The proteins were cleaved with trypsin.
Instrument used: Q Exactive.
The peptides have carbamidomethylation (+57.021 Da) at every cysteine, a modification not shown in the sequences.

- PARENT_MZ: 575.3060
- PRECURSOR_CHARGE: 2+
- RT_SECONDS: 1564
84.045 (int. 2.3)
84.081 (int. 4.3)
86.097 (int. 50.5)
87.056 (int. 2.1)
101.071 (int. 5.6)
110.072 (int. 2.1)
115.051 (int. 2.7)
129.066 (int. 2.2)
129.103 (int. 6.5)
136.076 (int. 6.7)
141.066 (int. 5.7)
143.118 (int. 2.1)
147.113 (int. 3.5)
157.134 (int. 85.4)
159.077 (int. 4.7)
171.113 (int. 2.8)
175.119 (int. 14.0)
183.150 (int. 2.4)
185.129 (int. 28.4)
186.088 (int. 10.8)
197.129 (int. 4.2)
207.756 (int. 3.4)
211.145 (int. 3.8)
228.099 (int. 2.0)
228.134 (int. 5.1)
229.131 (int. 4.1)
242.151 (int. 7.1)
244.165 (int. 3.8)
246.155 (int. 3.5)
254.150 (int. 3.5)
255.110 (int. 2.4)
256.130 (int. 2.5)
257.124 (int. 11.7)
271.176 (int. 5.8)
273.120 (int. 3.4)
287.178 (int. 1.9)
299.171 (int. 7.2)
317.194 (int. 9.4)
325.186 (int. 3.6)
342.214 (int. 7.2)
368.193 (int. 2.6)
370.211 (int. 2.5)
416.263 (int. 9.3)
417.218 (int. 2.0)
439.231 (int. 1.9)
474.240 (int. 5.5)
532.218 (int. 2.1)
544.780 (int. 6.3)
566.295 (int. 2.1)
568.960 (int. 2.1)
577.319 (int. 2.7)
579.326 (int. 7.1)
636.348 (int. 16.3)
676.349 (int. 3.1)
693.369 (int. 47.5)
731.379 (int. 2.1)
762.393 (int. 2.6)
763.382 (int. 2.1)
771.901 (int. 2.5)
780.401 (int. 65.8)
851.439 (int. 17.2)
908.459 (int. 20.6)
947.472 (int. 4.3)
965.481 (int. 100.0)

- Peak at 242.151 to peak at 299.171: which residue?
  Subtraction gives 57.020, which matches the residue mass of glycine (G) (57.021).

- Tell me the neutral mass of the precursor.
  1148.597 Da, the result of (m/z minus 1.00728) times 2.

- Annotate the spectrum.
  175.119 y1 +R | 246.155 y2 +A | 317.194 y3 +A | 416.263 y4 +V | 579.326 y5 +Y | 636.348 y6 +G | 693.369 y7 +G | 780.401 y8 +S | 851.439 y9 +A | 908.459 y10 +G | 965.481 y11 +G | 185.129 b2 +AL | 242.151 b3 +G | 299.171 b4 +G | 370.211 b5 +A | 229.131 y2-NH3 | 762.393 y8-H2O | 417.218 y9-H2O^2+ | 947.472 y11-H2O | 474.240 y11-H2O^2+ | 439.231 b6-H2O | 157.134 a2 | 271.176 a4 | 342.214 a5 | 566.295 p-H2O^2+ | 87.056 int. GG-CO | 101.071 int. GA-CO | 115.051 int. GG | 129.066 int. GA | 141.066 int. AS-H2O | 143.118 int. LG-CO | 159.077 int. AS | 171.113 int. LG | 186.088 int. GGA | 228.134 int. LGG | 273.120 int. GGAS | 86.097 immonium L/I | 136.076 immonium Y

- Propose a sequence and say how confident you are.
  * ALGGASGGYVAAR, 99%

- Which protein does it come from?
  2-amino-3-ketobutyrate coenzyme A ligase (kbl_2, A0AAE8T7D7, Burkholderia cepacia), residues 245 to 257 (shared; other genes: 2).

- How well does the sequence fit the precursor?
  The deviation from the calculated m/z of 575.3042 is +3.2 ppm.